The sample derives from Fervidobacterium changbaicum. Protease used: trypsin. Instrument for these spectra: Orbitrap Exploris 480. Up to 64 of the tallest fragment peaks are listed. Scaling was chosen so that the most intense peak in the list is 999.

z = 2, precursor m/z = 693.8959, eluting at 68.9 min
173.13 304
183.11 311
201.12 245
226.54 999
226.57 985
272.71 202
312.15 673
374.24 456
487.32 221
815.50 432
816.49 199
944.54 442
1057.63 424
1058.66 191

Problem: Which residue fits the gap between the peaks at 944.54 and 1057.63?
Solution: The residue mass of leucine or isoleucine (L/I) is 113.08, which matches the gap of 113.09.

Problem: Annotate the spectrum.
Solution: 374.24 is y3+ +NIK; 487.32 is y4+ +L; 815.50 is y7+ +TQV; 944.54 is y8+ +E; 1057.63 is y9+ +L; 201.12 is b2+ +IS; 183.11 is b2-H2O+; 312.15 is b3-H2O+; 173.13 is a2+

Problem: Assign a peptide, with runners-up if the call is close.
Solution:
1) ISELETQVLNIK	0.99

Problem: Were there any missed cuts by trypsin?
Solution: No missed sites.

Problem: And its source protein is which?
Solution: SLH domain-containing protein (CBS1_07150, A0AAE5XC89), residues 264 to 275.

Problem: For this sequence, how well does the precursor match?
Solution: Against the calculated m/z of 693.8956, the error is +0.5 ppm.